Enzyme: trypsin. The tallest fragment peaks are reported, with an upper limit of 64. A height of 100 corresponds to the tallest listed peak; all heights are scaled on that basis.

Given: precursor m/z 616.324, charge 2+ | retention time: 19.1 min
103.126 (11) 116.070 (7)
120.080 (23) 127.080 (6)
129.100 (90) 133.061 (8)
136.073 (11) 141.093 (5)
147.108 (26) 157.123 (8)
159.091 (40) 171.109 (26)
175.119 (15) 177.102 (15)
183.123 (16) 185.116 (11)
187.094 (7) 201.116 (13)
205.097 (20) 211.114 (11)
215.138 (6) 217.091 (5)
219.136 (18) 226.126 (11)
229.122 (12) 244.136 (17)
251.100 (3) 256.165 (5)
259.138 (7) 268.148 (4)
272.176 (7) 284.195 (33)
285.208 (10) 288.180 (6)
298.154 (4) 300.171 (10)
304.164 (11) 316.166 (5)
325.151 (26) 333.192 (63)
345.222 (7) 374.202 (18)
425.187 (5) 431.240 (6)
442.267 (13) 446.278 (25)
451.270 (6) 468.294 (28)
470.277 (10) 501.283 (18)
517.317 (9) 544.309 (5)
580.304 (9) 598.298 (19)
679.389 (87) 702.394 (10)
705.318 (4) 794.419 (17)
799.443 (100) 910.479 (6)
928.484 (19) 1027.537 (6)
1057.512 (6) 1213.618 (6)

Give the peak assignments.
y1 = 175.119, y3 = 431.240, y6 = 702.394, y7 = 799.443, y8 = 928.484, y9 = 1027.537, b2 = 205.097, b3 = 304.164, b10 = 1057.512, y8-H2O = 910.479, a2 = 177.102, F immonium = 120.080

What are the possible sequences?
GFVEPSAIQQR, high, 99%

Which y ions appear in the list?
y1, y3, y6, y7, y8 and y9.